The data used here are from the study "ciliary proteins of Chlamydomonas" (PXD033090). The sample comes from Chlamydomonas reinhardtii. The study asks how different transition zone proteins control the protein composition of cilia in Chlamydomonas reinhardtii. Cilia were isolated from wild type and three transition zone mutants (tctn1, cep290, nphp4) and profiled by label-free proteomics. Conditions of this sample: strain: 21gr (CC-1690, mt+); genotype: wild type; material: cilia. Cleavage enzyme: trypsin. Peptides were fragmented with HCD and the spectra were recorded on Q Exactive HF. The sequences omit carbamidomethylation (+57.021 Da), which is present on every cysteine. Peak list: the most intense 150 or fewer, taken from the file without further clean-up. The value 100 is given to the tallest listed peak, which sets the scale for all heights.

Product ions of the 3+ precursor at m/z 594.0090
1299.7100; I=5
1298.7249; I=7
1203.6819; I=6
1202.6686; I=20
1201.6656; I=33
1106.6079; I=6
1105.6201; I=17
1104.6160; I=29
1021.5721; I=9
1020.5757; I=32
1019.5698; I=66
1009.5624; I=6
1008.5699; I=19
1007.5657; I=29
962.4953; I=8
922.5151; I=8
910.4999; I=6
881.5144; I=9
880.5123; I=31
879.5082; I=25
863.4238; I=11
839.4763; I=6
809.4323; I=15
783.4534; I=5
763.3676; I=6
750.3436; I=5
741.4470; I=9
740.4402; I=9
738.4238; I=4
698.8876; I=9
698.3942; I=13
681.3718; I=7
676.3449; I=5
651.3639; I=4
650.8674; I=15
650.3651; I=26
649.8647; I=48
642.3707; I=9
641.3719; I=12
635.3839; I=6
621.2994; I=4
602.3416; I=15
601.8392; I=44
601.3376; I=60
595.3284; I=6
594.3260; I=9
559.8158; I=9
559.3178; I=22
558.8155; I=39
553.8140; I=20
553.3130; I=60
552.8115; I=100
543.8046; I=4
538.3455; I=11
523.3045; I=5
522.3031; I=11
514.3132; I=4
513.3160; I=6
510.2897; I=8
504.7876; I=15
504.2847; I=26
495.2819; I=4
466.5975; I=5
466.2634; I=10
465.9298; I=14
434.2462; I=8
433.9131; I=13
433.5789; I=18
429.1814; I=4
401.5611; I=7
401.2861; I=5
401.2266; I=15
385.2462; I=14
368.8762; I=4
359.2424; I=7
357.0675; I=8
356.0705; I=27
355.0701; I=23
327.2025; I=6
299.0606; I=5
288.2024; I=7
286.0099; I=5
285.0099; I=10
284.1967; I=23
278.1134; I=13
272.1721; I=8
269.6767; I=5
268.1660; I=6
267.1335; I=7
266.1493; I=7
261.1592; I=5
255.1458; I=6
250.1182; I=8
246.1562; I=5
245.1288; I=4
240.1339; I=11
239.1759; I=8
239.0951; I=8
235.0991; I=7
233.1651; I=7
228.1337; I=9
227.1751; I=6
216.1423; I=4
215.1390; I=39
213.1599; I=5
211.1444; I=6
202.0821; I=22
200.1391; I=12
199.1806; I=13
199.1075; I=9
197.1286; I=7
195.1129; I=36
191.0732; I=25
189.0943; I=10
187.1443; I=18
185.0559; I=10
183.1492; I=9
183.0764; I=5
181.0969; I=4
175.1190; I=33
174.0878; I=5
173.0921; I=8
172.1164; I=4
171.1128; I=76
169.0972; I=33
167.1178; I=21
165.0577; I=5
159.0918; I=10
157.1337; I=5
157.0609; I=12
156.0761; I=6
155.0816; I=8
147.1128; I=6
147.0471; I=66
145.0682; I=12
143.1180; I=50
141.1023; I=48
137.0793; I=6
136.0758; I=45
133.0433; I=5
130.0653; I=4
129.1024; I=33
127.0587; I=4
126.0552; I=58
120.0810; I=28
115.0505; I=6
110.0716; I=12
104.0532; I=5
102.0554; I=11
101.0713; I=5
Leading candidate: AVLTPPPPPATAEHLLR
P(correct): 0.99
Formula: C82H134N22O22
Calculated mass: 1779.0043 Da
Error: +0.5 ppm
Share of listed intensity explained: 38%
Cleavages seen: 13 of 16
Source protein: Uncharacterized protein (CHLRE_01g025600v5, A0A2K3E6D0)
Residues whose order the peaks leave open: A1-V2, P9-A10, A12-E13
Fragment ions: y1 at 175.12, y2 at 288.20, y3 at 401.29, y4 at 538.35, y4++ at 269.68, y6 at 738.42, y7 at 839.48, y9 at 1007.57, y9++ at 504.28, y10 at 1104.62, y10++ at 552.81, y11 at 1201.67, y11++ at 601.34, y12 at 1298.72, y12++ at 649.86, y13++ at 698.39, b2 at 171.11, b3 at 284.20, b4 at 385.25, y9-H2O++ at 495.28, y10-H2O++ at 543.80, a2 at 143.12, PPA internal at 266.15, immonium E at 102.06, immonium H at 110.07, b2 M+1 at 172.12, y9++ M+1 at 504.79, y10++ M+1 at 553.31, y10++ M+2 at 553.81, y11++ M+1 at 601.84, y11++ M+2 at 602.34, y12++ M+1 at 650.37, y12++ M+2 at 650.87, y12++ M+3 at 651.36, y9 M+1 at 1008.57, y10 M+1 at 1105.62, y11 M+1 at 1202.67, y11 M+2 at 1203.68